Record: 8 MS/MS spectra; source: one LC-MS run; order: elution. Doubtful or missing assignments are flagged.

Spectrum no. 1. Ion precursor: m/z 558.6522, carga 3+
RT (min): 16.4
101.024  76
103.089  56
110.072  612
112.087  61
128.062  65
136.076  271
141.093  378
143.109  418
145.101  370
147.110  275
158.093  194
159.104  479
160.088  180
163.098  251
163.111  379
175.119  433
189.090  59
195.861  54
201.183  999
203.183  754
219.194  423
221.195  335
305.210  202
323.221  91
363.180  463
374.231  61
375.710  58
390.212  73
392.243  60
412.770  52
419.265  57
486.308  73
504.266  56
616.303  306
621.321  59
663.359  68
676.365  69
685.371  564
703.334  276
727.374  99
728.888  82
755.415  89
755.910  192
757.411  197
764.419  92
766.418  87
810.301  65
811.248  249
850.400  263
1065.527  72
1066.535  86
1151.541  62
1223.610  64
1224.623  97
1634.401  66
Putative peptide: (itraq8)-SK(itraq8)FSPENTR [probable, 90%]
Monoisotopic mass: 1672.9358 Da; Error: -0.6 ppm; Neutral mass: 1672.935 Da; Order not fixed by the main ion series: P5-E6, N7-T8
Identified fragments: [(112.087, "immonium R-NH3"), (158.093, "y1-NH3"), (175.119, "y1"), (305.210, "intact tag"), (390.212, "y3"), (392.243, "b1"), (412.770, "b2^2+"), (486.308, "b3^2+"), (616.303, "y5"), (703.334, "y6"), (850.400, "y7")]

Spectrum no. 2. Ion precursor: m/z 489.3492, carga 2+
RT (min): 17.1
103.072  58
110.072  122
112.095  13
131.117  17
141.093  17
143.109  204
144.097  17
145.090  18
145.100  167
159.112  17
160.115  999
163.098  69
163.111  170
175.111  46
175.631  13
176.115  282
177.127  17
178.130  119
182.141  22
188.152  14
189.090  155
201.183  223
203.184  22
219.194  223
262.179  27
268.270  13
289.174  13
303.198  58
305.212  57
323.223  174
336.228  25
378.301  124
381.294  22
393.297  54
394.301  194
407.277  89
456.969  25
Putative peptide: none found
Neutral mass: 976.684 Da

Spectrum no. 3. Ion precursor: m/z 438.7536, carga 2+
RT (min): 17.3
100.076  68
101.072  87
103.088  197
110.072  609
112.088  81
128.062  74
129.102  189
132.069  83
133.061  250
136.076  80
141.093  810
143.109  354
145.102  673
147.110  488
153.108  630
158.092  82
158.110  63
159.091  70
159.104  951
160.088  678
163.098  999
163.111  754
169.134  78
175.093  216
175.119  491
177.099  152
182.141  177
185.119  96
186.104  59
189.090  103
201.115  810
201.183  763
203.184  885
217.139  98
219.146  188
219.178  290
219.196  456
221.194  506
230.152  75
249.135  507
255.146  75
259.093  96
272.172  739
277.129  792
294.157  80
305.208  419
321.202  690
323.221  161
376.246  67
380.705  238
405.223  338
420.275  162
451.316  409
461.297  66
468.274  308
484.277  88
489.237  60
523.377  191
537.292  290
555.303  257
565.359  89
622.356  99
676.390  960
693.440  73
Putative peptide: unassigned
Neutral mass: 875.493 Da

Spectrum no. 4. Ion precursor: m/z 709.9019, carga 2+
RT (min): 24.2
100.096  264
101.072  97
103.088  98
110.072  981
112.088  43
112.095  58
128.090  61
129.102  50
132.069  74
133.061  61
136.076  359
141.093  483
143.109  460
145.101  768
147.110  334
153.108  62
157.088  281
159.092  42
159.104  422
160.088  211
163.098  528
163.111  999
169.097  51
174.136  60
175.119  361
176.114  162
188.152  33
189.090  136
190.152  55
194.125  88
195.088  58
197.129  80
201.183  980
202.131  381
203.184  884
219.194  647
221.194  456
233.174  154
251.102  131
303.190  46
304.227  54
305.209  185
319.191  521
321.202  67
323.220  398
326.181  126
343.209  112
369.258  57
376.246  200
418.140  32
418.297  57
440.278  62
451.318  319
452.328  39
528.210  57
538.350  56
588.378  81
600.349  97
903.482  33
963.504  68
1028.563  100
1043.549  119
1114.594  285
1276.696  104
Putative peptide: (itraq8)-ASNLESGIPAR [possible, 50%]; alternatively something else [possible, 50%]
Neutral mass: 1417.789 Da
Identified fragments: [(112.088, "immonium R-NH3"), (175.119, "y1"), (326.181, "y3-NH3"), (343.209, "y3"), (376.246, "b1"), (600.349, "y6"), (963.504, "b7"), (1043.549, "y10")]

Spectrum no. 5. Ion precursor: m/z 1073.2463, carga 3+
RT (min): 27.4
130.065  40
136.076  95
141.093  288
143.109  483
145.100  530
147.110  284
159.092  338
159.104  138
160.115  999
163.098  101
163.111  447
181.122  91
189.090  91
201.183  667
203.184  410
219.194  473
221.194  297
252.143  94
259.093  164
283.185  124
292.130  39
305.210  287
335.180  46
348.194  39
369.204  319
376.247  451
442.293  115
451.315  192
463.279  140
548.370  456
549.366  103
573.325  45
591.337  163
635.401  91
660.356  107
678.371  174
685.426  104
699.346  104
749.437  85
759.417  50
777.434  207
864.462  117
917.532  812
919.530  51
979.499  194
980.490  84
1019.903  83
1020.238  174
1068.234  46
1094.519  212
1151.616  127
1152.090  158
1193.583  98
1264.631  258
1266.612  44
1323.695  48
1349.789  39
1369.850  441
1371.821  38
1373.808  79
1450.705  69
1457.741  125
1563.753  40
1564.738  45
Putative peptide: (itraq8)-ASQSVSNDVAWYQQK(itraq8)PGQSPK(itraq8) [confident, 98%]
Monoisotopic mass: 3216.7296 Da; Error: -3.9 ppm; Neutral mass: 3216.717 Da; Order not fixed by the main ion series: N7-K15, P16-Q18
Identified fragments: [(136.076, "immonium Y"), (159.092, "immonium W"), (305.210, "intact tag"), (376.247, "b1"), (451.315, "y1"), (463.279, "b2"), (548.370, "y2"), (573.325, "b3-H2O"), (591.337, "b3"), (635.401, "y3"), (660.356, "b4-H2O"), (678.371, "b4"), (749.437, "a5"), (759.417, "b5-H2O"), (777.434, "b5"), (864.462, "b6"), (917.532, "y6")]

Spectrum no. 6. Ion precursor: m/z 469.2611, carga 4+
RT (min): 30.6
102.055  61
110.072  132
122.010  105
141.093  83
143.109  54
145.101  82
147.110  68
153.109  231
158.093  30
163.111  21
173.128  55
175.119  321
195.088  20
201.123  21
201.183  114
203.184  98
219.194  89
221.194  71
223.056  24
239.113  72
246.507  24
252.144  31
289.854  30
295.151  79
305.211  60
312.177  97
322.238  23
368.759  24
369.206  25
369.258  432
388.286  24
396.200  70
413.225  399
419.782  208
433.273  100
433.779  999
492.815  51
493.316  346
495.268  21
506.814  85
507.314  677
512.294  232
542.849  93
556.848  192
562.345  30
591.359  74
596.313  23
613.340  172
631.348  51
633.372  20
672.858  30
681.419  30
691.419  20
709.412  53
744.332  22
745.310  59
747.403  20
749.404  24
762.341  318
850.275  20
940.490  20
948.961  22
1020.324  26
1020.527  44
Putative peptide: [+304.2054]-K[+304.2054]EFVC[+45.9877]TVTHR [probable, 90%]
Neutral mass: 1873.015 Da
Identified fragments: [(102.055, "immonium E"), (110.072, "immonium H"), (158.093, "y1-NH3"), (173.128, "internal TV-CO"), (175.119, "y1"), (201.123, "internal TV"), (239.113, "internal TH"), (295.151, "y2-NH3"), (305.211, "intact tag"), (312.177, "y2"), (369.258, "b1^2+"), (396.200, "y3-NH3"), (413.225, "y3"), (433.779, "b2^2+"), (495.268, "y4-NH3"), (507.314, "b3^2+"), (512.294, "y4"), (556.848, "b4^2+"), (596.313, "y5-NH3"), (613.340, "y5"), (631.348, "b5^2+"), (672.858, "b6-H2O^2+"), (744.332, "y6-H2O"), (745.310, "y6-NH3"), (762.341, "y6")]

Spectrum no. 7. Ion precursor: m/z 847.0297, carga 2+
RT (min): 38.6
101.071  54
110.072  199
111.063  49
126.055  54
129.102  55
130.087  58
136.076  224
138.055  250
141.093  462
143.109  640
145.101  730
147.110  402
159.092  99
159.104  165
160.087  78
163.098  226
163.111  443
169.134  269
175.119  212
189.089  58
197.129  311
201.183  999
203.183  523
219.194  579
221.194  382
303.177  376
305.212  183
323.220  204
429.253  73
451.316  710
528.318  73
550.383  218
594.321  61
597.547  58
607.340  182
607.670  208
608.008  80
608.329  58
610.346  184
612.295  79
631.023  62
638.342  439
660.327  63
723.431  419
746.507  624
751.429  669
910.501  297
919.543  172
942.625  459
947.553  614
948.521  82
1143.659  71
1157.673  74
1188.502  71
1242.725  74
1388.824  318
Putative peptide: no confident match
Neutral mass: 1692.045 Da

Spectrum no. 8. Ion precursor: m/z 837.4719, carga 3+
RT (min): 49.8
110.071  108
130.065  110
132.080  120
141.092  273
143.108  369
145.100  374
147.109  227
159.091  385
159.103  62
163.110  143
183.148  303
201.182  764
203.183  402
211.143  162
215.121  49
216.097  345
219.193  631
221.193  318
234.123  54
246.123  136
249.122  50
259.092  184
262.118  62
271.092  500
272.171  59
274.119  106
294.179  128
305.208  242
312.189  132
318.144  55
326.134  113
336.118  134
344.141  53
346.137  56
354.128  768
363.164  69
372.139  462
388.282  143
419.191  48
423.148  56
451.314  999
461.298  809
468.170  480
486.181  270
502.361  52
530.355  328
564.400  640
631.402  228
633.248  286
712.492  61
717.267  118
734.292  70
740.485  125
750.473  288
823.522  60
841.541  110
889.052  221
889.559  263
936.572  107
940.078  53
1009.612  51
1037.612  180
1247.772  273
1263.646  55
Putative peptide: not identified
Neutral mass: 2509.394 Da

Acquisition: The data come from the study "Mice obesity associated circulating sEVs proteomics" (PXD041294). Conditions of this sample: organism: Mus musculus; strain: C57BL/6; material: circulating small extracellular vesicles from blood; extract: ultracentrifugation-purified small extracellular vesicles, tryptic peptides; diet: control diet and high fat diet samples mixed (iTRAQ). Proteins were cut into peptides with trypsin. The mass spectrometer was Q Exactive.